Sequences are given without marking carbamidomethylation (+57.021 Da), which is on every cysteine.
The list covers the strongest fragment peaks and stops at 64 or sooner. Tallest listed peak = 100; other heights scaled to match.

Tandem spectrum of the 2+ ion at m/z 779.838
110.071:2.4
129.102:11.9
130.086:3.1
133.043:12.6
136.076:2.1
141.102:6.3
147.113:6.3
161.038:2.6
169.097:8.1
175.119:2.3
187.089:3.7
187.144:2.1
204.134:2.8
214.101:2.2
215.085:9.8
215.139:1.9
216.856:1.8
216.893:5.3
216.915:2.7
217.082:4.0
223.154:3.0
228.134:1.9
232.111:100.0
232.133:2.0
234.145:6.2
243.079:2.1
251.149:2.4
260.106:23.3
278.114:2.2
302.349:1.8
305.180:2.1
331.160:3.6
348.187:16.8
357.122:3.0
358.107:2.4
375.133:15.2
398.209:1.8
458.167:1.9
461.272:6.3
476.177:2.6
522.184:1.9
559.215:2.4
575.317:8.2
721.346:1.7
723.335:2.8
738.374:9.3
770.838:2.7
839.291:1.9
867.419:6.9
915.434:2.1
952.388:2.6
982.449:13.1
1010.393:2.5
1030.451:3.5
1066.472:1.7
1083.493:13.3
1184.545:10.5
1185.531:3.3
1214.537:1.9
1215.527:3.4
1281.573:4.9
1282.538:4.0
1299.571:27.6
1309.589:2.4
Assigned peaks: 147.113 = y1 | 234.145 = y2 | 348.187 = y3 | 461.272 = y4 | 575.317 = y5 | 738.374 = y6 | 867.419 = y7 | 982.449 = y8 | 1083.493 = y9 | 1184.545 = y10 | 1299.571 = y11 | 260.106 = b2 | 375.133 = b3 | 476.177 = b4 | 129.102 = y1-H2O | 130.086 = y1-NH3 | 331.160 = y3-NH3 | 721.346 = y6-NH3 | 1066.472 = y9-NH3 | 1282.538 = y11-NH3 | 357.122 = b3-H2O | 458.167 = b4-H2O | 559.215 = b5-H2O | 133.043 = a1 | 232.111 = a2 | 770.838 = precursor-H2O++ | 217.082 = DT internal | 228.134 = NI internal | 278.114 = YN internal | 522.184 = DEYN internal | 136.076 = imm. Y
Matches:
- CVDTTDEYNINSK [0.99]
Mods: only the fixed ones; Monoisotopic mass: 1557.6617 Da; Matched intensity: 76%; Bonds covered: 11 of 12; Observed mass: 1557.661 Da; Order not shown by the fragments: C1-V2

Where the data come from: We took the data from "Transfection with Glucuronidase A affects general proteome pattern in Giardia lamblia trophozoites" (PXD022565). The sample was obtained from Giardia duodenalis assemblage B. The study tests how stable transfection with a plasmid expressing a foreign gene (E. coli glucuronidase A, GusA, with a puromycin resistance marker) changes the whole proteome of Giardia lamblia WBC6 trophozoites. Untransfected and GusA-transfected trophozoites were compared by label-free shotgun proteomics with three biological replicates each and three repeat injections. Sample conditions: strain: WBC6; material: trophozoites; genotype: wild type (untransfected); medium: modified TYI-S-33. Enzymatic digestion was performed using trypsin. Which instrument and fragmentation? Q Exactive HF and HCD.